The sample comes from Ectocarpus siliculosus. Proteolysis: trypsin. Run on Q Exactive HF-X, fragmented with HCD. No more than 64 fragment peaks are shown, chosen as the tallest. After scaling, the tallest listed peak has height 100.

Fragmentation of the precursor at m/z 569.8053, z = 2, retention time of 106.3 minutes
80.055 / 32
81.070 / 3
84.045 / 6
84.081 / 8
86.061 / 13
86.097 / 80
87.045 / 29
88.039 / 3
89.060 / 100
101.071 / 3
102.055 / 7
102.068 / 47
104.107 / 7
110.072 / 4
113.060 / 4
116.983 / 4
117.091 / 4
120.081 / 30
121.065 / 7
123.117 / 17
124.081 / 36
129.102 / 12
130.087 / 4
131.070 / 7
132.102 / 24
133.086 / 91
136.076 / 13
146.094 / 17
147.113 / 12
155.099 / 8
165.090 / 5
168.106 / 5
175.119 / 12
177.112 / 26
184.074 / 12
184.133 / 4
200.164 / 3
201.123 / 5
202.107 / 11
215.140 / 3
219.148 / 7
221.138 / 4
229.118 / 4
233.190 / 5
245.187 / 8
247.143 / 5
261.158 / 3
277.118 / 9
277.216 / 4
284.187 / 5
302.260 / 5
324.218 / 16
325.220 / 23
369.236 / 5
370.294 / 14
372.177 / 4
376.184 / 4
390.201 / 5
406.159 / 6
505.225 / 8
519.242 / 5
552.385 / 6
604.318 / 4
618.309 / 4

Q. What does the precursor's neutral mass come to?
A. That works out to 1137.596 Da: (m/z − 1.00728) × 2.

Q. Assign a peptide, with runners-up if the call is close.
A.
- VFEEIFEII [very high]

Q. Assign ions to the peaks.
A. 132.102 = y_1; 245.187 = y_2; 247.143 = b_2; 376.184 = b_3; 505.225 = b_4; 618.309 = b_5; 219.148 = a_2; 84.045 = imm(E-H2O); 86.097 = imm(L/I); 102.055 = imm(E); 120.081 = imm(F)

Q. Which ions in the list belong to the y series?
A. y1 and y2.

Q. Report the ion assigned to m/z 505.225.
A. m/z 505.225 = b_4; the first 4 residues (VFEE), charge 1+.